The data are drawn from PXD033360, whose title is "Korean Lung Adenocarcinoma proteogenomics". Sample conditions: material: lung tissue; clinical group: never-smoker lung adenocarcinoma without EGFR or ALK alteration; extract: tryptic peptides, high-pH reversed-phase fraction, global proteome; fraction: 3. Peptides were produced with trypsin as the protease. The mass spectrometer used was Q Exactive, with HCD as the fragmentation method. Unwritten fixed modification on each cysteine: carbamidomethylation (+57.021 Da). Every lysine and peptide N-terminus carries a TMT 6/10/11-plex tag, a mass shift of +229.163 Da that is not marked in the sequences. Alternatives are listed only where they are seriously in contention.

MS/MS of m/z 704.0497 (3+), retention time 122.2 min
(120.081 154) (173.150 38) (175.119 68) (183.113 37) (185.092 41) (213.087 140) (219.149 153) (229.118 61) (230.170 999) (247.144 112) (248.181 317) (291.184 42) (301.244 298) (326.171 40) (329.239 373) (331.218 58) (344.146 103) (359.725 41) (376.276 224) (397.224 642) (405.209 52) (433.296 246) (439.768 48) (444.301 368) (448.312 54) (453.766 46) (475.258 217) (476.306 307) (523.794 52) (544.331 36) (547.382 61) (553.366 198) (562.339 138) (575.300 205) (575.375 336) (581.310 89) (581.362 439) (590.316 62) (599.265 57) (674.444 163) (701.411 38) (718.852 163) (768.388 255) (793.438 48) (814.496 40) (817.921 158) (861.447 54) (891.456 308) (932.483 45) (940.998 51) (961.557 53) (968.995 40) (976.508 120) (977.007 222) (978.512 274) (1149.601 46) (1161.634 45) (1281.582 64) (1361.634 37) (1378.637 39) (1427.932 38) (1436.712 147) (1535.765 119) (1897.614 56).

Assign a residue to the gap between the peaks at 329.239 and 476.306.
Delta = 147.067; match: phenylalanine (F) (residue mass 147.068).

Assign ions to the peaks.
376.276 is y1 +K | 433.296 is y2 +G | 562.339 is y3 +E | 359.725 is y4++ +R | 475.258 is y6++ +AC | 575.300 is y8++ +AE | 1436.712 is y11 +GTE | 718.852 is y11++ | 1535.765 is y12 +V | 768.388 is y12++ | 817.921 is y13++ +V | 891.456 is y14++ +F | 329.239 is b1 +V | 476.306 is b2 +F | 575.375 is b3 +V | 674.444 is b4 +V | 961.557 is b7 +GTE | 1161.634 is b9 +AE | 544.331 is y3-H2O | 701.411 is y4-NH3 | 861.447 is y5-NH3 | 932.483 is y6-NH3 | 814.496 is b6-H2O | 301.244 is a1 | 448.312 is a2 | 547.382 is a3 | 219.149 is internal-FV-CO | 247.144 is internal-FV | 120.081 is imm F | 230.170 is cleaved tag

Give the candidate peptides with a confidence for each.
VFVVGTEAEACREGK
Chance of being right: 0.99